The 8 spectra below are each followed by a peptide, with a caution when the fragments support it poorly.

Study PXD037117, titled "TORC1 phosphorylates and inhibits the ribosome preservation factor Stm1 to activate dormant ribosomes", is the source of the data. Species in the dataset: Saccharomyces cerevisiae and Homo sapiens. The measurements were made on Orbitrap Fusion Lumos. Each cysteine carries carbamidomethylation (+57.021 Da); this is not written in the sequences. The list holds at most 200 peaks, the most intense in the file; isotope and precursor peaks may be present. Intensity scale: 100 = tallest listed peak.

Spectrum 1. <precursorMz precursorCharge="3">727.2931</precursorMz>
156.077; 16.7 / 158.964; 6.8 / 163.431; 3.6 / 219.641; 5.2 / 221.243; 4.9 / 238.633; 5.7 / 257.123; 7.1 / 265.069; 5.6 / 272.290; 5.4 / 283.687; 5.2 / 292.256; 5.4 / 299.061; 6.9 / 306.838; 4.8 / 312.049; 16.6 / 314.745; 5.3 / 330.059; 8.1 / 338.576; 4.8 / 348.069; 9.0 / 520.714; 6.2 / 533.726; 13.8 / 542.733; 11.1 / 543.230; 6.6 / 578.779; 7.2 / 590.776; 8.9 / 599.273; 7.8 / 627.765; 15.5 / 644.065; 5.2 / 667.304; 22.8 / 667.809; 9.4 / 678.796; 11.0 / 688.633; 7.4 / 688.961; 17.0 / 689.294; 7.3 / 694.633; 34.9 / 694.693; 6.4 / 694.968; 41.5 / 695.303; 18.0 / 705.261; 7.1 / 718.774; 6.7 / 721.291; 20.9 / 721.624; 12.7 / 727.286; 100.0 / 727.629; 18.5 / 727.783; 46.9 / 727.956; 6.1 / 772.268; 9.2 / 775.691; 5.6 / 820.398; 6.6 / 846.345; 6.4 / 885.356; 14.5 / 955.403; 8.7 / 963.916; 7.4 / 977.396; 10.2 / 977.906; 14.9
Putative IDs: not identified

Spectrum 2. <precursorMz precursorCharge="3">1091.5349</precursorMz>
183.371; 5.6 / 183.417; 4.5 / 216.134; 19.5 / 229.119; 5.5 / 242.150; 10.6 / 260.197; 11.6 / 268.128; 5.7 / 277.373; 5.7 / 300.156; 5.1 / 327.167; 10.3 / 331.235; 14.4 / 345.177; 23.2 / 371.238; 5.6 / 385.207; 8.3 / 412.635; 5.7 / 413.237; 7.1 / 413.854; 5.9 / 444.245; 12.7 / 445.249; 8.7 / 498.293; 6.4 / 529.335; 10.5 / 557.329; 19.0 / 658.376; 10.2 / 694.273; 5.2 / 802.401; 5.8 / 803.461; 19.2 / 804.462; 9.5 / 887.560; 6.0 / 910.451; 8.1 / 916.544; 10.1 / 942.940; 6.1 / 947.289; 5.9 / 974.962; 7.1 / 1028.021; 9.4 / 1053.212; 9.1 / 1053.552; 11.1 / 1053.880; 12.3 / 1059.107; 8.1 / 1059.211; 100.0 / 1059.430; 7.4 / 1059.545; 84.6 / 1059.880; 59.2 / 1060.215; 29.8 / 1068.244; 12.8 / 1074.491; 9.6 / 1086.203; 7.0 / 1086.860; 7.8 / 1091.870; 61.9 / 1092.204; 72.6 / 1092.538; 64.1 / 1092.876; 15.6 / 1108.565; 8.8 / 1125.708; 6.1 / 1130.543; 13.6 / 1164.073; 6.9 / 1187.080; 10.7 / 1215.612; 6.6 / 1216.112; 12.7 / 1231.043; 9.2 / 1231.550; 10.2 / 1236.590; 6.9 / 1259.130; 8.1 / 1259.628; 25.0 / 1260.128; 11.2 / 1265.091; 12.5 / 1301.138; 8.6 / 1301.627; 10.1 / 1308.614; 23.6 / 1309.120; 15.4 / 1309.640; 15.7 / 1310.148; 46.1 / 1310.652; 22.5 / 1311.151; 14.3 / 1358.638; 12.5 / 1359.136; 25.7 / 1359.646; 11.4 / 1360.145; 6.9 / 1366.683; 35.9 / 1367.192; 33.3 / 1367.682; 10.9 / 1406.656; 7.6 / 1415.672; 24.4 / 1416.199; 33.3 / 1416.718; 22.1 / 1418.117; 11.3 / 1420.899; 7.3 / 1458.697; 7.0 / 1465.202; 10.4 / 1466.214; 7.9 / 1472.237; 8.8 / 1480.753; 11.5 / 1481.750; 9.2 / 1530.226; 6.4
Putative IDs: no peptide assigned

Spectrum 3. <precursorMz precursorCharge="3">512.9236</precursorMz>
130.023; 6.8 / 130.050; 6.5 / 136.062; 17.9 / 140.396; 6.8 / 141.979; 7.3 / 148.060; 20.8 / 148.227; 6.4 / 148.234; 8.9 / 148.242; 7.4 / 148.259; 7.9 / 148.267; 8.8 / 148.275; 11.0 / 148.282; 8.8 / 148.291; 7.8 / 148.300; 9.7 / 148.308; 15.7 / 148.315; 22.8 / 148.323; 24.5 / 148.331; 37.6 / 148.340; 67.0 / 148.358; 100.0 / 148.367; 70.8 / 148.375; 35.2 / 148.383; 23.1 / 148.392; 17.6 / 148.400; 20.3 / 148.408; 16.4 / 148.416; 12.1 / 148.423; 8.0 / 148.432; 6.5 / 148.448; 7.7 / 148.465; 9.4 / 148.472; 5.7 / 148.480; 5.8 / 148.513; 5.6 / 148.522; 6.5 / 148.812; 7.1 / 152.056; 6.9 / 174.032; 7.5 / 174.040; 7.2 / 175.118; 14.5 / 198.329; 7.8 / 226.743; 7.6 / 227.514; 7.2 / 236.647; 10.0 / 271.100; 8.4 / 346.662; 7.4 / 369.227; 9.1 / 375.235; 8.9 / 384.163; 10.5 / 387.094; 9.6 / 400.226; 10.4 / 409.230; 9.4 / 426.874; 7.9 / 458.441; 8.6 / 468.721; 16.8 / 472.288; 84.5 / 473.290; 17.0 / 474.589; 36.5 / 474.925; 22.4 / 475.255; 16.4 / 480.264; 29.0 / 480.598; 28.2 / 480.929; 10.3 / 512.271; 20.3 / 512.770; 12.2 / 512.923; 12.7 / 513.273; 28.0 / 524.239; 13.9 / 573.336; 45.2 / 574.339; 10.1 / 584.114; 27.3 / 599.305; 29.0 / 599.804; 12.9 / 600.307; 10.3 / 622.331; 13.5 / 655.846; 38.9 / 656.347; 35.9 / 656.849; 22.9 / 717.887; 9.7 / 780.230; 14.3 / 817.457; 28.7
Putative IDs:
  KLSSHS(+79.97)PFTPTVR - uncertain
  KLSS(+79.97)HSPFTPTVR - outside chance
  KLS(+79.97)SHSPFTPTVR - outside chance
Interpreted peaks, taking the likeliest candidate: [(472.288, "y4"), (573.336, "y5"), (655.846, "y12-H3PO4^2"), (656.347, "y12-H3PO4^2 iso1"), (480.264, "prec-H3PO4^3"), (599.305, "y11-H3PO4^2"), (817.457, "y7"), (480.598, "prec-H3PO4^3 iso1"), (656.849, "y12-H3PO4^2 iso2"), (473.290, "y4 iso1"), (175.118, "y1"), (524.239, "b9-H2O^2"), (622.331, "b6-H3PO4"), (599.804, "y11-H3PO4^2 iso1"), (512.923, "prec^3"), (400.226, "y7-H2O^2"), (480.929, "prec-H3PO4^3 iso2"), (600.307, "y11-H3PO4^2 iso2"), (574.339, "y5 iso1"), (236.647, "y4^2"), (409.230, "y7^2"), (375.235, "y3")]

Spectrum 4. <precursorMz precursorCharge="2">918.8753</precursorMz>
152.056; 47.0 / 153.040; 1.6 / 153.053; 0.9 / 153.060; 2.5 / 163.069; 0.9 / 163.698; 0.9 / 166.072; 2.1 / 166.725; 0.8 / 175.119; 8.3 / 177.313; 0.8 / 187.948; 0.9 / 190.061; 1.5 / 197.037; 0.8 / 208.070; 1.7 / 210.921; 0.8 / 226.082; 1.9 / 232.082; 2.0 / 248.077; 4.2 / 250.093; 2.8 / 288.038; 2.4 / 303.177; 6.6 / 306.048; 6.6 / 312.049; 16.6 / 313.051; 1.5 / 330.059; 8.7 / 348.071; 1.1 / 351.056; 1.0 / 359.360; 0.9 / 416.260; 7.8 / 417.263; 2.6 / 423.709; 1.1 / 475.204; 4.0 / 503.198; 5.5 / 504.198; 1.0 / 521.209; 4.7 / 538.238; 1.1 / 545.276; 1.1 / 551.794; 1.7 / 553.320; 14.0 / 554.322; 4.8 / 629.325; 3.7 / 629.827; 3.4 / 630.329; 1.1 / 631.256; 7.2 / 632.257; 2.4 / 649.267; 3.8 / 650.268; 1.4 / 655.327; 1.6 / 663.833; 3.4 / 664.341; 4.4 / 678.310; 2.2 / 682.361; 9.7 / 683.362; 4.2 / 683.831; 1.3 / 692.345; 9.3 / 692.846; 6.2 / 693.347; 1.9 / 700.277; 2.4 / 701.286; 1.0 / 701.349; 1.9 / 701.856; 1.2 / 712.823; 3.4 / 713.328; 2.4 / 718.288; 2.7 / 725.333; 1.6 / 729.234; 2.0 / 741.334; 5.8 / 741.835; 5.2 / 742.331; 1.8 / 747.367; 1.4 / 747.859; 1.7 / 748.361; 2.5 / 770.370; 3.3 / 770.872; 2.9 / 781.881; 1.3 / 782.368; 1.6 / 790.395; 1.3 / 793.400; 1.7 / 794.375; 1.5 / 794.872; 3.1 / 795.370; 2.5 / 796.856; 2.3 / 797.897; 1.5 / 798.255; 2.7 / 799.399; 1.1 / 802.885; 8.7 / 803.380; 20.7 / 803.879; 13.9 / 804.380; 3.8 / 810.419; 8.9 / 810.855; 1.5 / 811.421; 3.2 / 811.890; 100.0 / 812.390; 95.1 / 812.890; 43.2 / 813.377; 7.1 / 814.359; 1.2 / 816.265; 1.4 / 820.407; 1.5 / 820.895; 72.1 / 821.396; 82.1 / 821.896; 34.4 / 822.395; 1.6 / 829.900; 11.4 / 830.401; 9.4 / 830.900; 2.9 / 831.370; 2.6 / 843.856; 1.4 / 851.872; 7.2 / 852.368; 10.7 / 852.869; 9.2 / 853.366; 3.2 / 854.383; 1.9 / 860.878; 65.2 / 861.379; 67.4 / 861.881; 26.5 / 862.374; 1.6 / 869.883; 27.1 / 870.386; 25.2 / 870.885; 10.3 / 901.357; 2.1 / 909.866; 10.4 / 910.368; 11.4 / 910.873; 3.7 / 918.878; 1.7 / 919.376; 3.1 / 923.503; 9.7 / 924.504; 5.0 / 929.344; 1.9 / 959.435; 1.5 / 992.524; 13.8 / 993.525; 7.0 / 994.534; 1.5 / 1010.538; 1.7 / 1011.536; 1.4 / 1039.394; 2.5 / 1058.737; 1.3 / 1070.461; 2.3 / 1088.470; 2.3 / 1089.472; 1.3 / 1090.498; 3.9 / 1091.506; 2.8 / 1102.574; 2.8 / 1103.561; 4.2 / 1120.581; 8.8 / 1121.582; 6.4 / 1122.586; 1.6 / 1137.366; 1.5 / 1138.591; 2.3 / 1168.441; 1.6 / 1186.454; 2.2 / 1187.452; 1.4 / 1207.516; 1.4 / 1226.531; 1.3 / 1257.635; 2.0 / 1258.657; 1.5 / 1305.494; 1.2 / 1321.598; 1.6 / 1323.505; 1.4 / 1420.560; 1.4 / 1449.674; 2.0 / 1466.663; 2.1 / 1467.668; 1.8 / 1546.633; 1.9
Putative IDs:
  EQGS(+79.97)HQS(+79.97)LQEHLQR - secure
Chemical formula: C68H111N25O31P2
Interpreted peaks: [(869.883, "prec-H3PO4^2"), (870.386, "prec-H3PO4^2 iso1"), (553.320, "y4"), (992.524, "y8-H3PO4"), (910.368, "prec-H2O^2 iso1"), (909.866, "prec-H2O^2"), (870.885, "prec-H3PO4^2 iso2"), (682.361, "y5"), (923.503, "y7"), (810.419, "y6"), (1120.581, "y9-H3PO4"), (175.119, "y1"), (416.260, "y3"), (993.525, "y8-H3PO4 iso1"), (303.177, "y2"), (1121.582, "y9-H3PO4 iso1"), (741.334, "y12-H3PO4^2"), (741.835, "y12-H3PO4^2 iso1"), (924.504, "y7 iso1"), (554.322, "y4 iso1"), (521.209, "b5-H3PO4"), (683.362, "y5 iso1"), (1090.498, "y8"), (649.267, "b6-H3PO4"), (910.873, "prec-H2O^2 iso2"), (629.325, "y10-H3PO4^2"), (629.827, "y10-H3PO4^2 iso1"), (712.823, "y11-H3PO4^2"), (811.421, "y6 iso1"), (919.376, "prec^2 iso1"), (1091.506, "y8 iso1"), (417.263, "y3 iso1"), (713.328, "y11-H3PO4^2 iso1"), (678.310, "y10^2"), (1186.454, "b10-H3PO4"), (1257.635, "y10-H3PO4"), (729.234, "b6-H2O"), (929.344, "b8-H3PO4"), (742.331, "y12-H3PO4^2 iso2"), (918.878, "prec^2"), (793.400, "y6-NH3"), (1122.586, "y9-H3PO4 iso2"), (1258.657, "y10-H3PO4 iso1"), (994.534, "y8-H3PO4 iso2"), (1137.366, "b9-H2O"), (1187.452, "b10-H3PO4 iso1"), (650.268, "b6-H3PO4 iso1"), (1323.505, "b11-H3PO4"), (816.265, "b7-H3PO4"), (630.329, "y10-H3PO4^2 iso2")]

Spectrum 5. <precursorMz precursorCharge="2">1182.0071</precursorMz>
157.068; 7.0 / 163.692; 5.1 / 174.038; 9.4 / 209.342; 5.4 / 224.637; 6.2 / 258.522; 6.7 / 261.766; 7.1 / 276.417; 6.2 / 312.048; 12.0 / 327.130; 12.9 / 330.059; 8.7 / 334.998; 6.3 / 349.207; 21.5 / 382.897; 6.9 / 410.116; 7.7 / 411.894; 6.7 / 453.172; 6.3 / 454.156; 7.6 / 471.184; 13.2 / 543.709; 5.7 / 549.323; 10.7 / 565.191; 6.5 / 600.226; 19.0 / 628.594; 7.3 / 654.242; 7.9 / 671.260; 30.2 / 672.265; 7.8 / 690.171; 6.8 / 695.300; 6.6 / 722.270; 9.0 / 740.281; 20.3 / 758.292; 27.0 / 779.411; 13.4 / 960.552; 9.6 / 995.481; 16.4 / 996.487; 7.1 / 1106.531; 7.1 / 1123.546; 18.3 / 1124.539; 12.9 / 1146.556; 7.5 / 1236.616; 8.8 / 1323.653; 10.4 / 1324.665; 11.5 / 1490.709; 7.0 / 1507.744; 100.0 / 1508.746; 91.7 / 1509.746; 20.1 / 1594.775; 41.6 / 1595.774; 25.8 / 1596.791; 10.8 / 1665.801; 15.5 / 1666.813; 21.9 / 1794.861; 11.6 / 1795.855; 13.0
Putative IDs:
  S(+79.97)GSQEEASPSSIQSETETVTTK - uncertain
  SGS(+79.97)QEEASPSSIQSETETVTTK - uncertain
Interpreted peaks, taking the likeliest candidate: [(1507.744, "y14"), (1508.746, "y14 iso1"), (1594.775, "y15"), (671.260, "b7-H3PO4"), (758.292, "b8-H3PO4"), (1595.774, "y15 iso1"), (1666.813, "y16 iso1"), (349.207, "y3"), (1509.746, "y14 iso2"), (600.226, "b6-H3PO4"), (1123.546, "y10"), (995.481, "y9"), (1665.801, "y16"), (779.411, "y7"), (471.184, "b5-H3PO4"), (1795.855, "y17 iso1"), (1124.539, "y10 iso1"), (1794.861, "y17"), (1324.665, "y12 iso1"), (1596.791, "y15 iso2"), (549.323, "y5"), (1323.653, "y12"), (1236.616, "y11"), (672.265, "b7-H3PO4 iso1"), (996.487, "y9 iso1"), (1106.531, "y10-NH3"), (1490.709, "y14-NH3")]

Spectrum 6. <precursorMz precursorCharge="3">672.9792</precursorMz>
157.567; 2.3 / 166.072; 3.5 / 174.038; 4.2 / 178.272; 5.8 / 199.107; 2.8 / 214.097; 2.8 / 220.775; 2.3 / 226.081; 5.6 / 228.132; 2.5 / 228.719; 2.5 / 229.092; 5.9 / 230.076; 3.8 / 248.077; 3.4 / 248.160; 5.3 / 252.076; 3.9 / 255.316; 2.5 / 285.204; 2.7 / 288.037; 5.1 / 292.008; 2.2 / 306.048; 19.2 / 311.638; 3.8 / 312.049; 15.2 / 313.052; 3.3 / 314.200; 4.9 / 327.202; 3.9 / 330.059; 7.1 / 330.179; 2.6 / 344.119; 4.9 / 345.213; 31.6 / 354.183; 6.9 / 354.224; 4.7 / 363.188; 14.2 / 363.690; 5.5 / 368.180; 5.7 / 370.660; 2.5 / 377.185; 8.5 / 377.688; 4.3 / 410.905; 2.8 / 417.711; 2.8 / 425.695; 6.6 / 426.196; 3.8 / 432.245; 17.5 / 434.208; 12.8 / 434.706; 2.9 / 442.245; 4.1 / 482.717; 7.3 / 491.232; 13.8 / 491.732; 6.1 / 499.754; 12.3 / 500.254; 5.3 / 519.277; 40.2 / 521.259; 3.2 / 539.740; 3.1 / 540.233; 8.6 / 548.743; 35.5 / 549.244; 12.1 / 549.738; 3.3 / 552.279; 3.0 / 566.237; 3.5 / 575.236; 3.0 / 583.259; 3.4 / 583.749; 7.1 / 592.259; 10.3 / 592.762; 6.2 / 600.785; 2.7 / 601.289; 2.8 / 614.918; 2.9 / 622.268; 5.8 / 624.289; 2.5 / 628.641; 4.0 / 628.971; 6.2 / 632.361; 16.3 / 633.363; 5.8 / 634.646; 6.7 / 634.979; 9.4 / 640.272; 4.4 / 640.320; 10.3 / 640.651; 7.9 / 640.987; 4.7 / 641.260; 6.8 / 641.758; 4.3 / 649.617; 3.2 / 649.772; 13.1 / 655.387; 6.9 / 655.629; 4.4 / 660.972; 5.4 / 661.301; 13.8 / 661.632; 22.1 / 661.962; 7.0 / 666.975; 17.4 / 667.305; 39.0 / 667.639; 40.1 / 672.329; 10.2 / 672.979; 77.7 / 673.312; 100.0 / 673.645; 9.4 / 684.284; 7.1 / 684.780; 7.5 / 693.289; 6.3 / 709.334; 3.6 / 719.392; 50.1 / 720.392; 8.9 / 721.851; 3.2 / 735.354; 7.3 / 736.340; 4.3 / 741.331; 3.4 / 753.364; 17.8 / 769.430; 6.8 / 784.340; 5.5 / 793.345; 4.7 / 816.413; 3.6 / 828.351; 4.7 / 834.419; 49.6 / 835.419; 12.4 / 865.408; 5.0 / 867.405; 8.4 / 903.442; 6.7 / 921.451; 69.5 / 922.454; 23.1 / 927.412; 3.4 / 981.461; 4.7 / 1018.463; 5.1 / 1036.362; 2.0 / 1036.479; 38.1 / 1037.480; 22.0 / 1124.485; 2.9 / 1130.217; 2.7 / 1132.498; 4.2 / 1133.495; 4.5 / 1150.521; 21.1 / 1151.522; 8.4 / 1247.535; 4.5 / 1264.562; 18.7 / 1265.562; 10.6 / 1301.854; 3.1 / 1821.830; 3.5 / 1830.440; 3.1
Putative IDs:
  KRS(+79.97)STINNDSDSLSSPTK - favoured
  KRSS(+79.97)TINNDSDSLSSPTK - outside chance
Interpreted peaks, taking the likeliest candidate: [(673.312, "prec^3 iso1"), (672.979, "prec^3"), (921.451, "y9"), (719.392, "y7"), (834.419, "y8"), (519.277, "y5"), (667.639, "prec-NH3^3 iso1"), (667.305, "prec-NH3^3"), (1036.479, "y10"), (548.743, "b9^2"), (345.213, "y3"), (922.454, "y9 iso1"), (1037.480, "y10 iso1"), (1150.521, "y11"), (1264.562, "y12"), (753.364, "b6"), (432.245, "y4"), (666.975, "prec-H2O^3"), (632.361, "y6"), (491.232, "b8^2"), (649.772, "b11^2"), (434.208, "b7^2"), (835.419, "y8 iso1"), (499.754, "b9-H3PO4^2"), (549.244, "b9^2 iso1"), (1265.562, "y12 iso1"), (592.259, "b10^2"), (640.320, "prec-H3PO4^3"), (673.645, "prec^3 iso2"), (720.392, "y7 iso1"), (540.233, "b9-NH3^2"), (377.185, "b6^2"), (1151.522, "y11 iso1"), (867.405, "b7"), (640.651, "prec-H3PO4^3 iso1"), (684.780, "b12-NH3^2"), (735.354, "b6-H2O"), (482.717, "b8-NH3^2"), (583.749, "b10-NH3^2"), (684.284, "b12-H2O^2"), (655.387, "b6-H3PO4"), (769.430, "b7-H3PO4"), (641.260, "b11-NH3^2"), (903.442, "y9-H2O"), (425.695, "b7-NH3^2"), (693.289, "b12^2"), (592.762, "b10^2 iso1"), (491.732, "b8^2 iso1"), (229.092, "NN internal"), (633.363, "y6 iso1"), (622.268, "b5-H2O"), (368.180, "b6-H2O^2"), (784.340, "b14-H2O^2"), (248.160, "y2"), (500.254, "b9-H3PO4^2 iso1"), (1018.463, "y10-H2O"), (344.119, "NND internal"), (354.224, "b3-H3PO4"), (828.351, "b15-NH3^2"), (793.345, "b14^2"), (640.987, "prec-H3PO4^3 iso2"), (1247.535, "y12-NH3"), (1133.495, "y11-NH3"), (377.688, "b6^2 iso1"), (736.340, "b6-NH3"), (641.758, "b11-NH3^2 iso1"), (442.245, "b8-H3PO4^2"), (327.202, "y3-H2O"), (311.638, "b5-H2O^2"), (230.076, "ND internal"), (426.196, "b7-NH3^2 iso1"), (816.413, "y8-H2O"), (549.738, "b9^2 iso2"), (539.740, "b9-H2O^2"), (434.706, "b7^2 iso1"), (601.289, "b11-H3PO4^2 iso1"), (199.107, "PT internal"), (417.711, "y8^2"), (600.785, "b11-H3PO4^2"), (285.204, "b2"), (228.132, "IN internal")]

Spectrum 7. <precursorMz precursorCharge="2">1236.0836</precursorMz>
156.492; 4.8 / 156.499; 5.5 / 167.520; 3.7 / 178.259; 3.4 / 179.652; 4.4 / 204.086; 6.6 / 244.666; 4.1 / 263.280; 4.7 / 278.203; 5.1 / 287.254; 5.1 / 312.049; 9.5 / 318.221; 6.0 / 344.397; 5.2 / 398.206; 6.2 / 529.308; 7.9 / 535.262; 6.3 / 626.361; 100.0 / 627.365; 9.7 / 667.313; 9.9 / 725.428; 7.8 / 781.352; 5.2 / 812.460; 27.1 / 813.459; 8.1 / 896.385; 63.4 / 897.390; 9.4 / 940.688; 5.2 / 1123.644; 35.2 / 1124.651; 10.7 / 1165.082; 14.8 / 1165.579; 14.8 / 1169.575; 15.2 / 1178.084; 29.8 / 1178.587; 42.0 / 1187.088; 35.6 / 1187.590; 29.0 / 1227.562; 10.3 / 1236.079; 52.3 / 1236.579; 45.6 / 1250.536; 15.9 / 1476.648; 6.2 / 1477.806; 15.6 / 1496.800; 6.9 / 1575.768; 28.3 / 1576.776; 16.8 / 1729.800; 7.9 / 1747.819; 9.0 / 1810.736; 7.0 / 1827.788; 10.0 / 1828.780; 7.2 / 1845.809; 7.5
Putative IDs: unassigned

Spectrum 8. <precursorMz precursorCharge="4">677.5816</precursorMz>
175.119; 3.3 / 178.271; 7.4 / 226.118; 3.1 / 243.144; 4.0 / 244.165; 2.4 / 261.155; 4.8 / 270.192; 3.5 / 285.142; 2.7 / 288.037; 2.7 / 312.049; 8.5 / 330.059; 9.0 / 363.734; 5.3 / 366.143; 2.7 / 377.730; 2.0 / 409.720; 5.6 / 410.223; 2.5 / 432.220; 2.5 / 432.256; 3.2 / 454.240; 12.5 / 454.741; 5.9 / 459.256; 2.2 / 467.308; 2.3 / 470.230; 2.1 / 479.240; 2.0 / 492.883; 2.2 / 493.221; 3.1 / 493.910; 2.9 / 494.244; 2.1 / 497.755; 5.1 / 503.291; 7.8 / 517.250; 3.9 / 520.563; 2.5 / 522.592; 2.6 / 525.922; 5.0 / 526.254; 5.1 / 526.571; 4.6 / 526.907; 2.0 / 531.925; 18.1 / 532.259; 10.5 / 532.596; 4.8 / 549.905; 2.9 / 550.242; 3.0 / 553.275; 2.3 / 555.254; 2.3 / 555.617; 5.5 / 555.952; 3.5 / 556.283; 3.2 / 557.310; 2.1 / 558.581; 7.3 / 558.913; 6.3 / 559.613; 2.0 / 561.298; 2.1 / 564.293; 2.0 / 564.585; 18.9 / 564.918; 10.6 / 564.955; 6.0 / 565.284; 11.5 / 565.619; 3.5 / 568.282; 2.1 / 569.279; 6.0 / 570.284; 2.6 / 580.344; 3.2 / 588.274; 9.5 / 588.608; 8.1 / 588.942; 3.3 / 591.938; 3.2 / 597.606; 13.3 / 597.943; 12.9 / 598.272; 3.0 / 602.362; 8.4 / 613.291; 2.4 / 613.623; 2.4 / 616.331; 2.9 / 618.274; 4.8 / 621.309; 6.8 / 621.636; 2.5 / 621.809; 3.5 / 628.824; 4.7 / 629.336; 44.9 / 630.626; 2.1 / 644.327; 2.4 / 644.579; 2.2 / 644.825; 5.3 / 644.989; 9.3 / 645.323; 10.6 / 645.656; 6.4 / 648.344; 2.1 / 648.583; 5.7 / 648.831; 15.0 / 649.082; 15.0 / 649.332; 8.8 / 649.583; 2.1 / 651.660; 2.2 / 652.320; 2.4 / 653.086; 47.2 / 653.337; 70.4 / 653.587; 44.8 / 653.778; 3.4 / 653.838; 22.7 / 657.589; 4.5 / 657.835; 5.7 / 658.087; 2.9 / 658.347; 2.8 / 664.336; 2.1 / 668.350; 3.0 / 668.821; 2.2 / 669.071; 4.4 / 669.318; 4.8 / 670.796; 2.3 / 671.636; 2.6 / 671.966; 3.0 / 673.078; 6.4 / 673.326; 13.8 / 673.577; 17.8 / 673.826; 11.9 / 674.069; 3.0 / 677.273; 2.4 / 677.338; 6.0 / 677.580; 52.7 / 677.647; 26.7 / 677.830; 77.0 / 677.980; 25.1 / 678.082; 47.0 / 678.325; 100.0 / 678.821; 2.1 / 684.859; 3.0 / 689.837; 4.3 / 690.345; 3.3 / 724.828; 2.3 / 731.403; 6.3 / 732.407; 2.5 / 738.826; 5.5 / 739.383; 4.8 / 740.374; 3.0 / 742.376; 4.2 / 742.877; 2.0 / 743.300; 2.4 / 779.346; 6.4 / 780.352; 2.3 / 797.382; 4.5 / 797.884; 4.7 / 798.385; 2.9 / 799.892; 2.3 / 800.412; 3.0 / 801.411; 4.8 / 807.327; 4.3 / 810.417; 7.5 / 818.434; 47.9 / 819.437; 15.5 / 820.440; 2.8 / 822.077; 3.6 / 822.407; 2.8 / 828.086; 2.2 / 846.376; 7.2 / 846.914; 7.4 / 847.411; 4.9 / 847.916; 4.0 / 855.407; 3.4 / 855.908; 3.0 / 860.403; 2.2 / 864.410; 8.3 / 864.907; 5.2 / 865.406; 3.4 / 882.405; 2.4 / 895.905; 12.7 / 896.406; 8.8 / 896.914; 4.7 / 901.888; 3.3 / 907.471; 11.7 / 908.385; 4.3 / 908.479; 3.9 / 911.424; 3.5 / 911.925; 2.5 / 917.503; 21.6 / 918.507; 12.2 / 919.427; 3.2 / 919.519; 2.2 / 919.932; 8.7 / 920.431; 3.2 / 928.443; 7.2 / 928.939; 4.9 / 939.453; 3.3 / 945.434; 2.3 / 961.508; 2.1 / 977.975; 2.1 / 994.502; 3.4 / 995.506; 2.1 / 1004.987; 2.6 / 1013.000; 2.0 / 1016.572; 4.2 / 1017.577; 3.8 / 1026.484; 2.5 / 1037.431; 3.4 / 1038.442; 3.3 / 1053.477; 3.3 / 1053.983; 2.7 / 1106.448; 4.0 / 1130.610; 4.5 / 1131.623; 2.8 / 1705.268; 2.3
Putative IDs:
  RLS(+79.97)KTSVQEDDHTNVVSEVNKNK - favoured
  RLSKTS(+79.97)VQEDDHTNVVSEVNKNK - outside chance
  RLSKT(+79.97)SVQEDDHTNVVSEVNKNK - outside chance
Interpreted peaks, taking the likeliest candidate: [(678.325, "prec^4 iso3"), (677.830, "prec^4 iso1"), (653.337, "prec-H3PO4^4 iso1"), (677.580, "prec^4"), (818.434, "y7"), (653.086, "prec-H3PO4^4"), (678.082, "prec^4 iso2"), (653.587, "prec-H3PO4^4 iso2"), (653.838, "prec-H3PO4^4 iso3"), (917.503, "y8"), (564.585, "b14^3"), (673.577, "prec-NH3^4 iso1"), (819.437, "y7 iso1"), (673.326, "prec-NH3^4"), (597.606, "b15^3"), (597.943, "b15^3 iso1"), (895.905, "b15^2"), (918.507, "y8 iso1"), (673.826, "prec-NH3^4 iso2"), (565.284, "b4"), (564.918, "b14^3 iso1"), (896.406, "b15^2 iso1"), (919.932, "y16-NH3^2"), (602.362, "y5"), (864.410, "y15^2"), (503.291, "y4"), (846.914, "b15-H3PO4^2"), (928.443, "y16^2"), (846.376, "b14^2"), (621.309, "b11-H3PO4^2"), (673.078, "prec-H2O^4"), (731.403, "y6"), (409.720, "y7^2"), (738.826, "b12^2"), (864.907, "y15^2 iso1"), (847.411, "b15-H3PO4^2 iso1"), (928.939, "y16^2 iso1"), (801.411, "y7-NH3"), (261.155, "y2"), (797.884, "b14-H3PO4^2 iso1"), (896.914, "b15^2 iso2"), (526.571, "b13^3"), (797.382, "b14-H3PO4^2"), (1130.610, "y10"), (689.837, "b12-H3PO4^2"), (1016.572, "y9"), (742.376, "y13^2"), (847.916, "b15-H3PO4^2 iso2"), (243.144, "y2-H2O"), (1017.577, "y9 iso1"), (270.192, "b2"), (621.809, "b11-H3PO4^2 iso1"), (865.406, "y15^2 iso2"), (855.407, "y15-H2O^2"), (690.345, "b12-H3PO4^2 iso1"), (1053.477, "b18^2"), (920.431, "y16-NH3^2 iso1"), (919.427, "y16-H2O^2"), (493.221, "b12^3 iso1"), (674.069, "prec-NH3^4 iso3"), (598.272, "b15^3 iso2"), (684.859, "y12^2"), (855.908, "y15-H2O^2 iso1"), (798.385, "b14-H3PO4^2 iso2"), (616.331, "y11^2"), (1131.623, "y10 iso1"), (820.440, "y7 iso2"), (1053.983, "b18^2 iso1"), (410.223, "y7^2 iso1"), (732.407, "y6 iso1"), (652.320, "y17^3"), (945.434, "b16^2"), (467.308, "b4-H3PO4"), (799.892, "y14^2"), (492.883, "b12^3"), (919.519, "y8 iso2"), (459.256, "y8^2"), (630.626, "b16^3"), (977.975, "y17^2"), (742.877, "y13^2 iso1"), (526.907, "b13^3 iso1"), (377.730, "b7-H3PO4^2")]